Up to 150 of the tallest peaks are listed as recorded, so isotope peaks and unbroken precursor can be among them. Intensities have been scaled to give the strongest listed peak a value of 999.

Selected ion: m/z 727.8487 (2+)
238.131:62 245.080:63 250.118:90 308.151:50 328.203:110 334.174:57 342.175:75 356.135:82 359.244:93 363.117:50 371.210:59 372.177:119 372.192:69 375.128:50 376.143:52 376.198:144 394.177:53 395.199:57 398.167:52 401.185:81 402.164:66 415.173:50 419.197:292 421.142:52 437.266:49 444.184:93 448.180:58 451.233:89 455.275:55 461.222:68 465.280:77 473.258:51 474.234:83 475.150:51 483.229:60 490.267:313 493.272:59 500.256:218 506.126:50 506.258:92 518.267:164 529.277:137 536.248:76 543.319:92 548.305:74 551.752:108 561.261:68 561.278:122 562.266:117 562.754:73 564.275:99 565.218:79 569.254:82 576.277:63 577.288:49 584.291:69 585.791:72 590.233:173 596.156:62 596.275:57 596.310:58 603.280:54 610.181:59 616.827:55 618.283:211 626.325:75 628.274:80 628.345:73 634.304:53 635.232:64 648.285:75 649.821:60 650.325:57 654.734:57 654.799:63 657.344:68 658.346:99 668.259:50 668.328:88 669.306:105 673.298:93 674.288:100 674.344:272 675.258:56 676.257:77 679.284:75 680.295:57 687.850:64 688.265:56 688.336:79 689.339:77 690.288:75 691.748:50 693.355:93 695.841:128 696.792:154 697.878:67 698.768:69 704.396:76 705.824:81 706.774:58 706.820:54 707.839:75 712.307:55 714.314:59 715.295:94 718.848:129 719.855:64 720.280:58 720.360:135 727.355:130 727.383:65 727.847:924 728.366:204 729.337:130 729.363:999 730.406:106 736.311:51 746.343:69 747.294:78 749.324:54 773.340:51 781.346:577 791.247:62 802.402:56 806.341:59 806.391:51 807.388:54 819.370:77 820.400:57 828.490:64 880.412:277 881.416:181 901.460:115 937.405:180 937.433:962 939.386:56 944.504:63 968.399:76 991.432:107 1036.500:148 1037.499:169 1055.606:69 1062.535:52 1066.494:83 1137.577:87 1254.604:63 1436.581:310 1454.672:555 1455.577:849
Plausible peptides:
  GM[+15.9949]LTVGVYEENAR (90%)
PTMs: oxidation on M2
Molecular formula: C61H99N17O22S
Monoisotopic mass: 1453.6871 Da
Precursor mass error: -2.9 ppm
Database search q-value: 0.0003
Labelled peaks:
937.433  y8
727.847  prec²⁺
781.346  y6
490.267  a5
419.197  b4
880.412  y7
674.344  b7
500.256  b5-H2O
618.283  y5
881.416  y7 13C
1037.499  y9 13C
518.267  b5
1036.500  y9
718.848  prec-H2O²⁺
401.185  b4-H2O

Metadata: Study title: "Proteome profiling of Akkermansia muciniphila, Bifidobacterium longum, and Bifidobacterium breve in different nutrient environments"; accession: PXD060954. Biological source: Akkermansia muciniphila ATCC BAA-835. Experimental condition: strain: ATCC BAA-835; treatment: monoculture; medium: BHI base medium; material: cell pellet; time: 24 h. Enzyme used for proteolysis: trypsin. Tandem mass spectra were obtained on timsTOF Pro.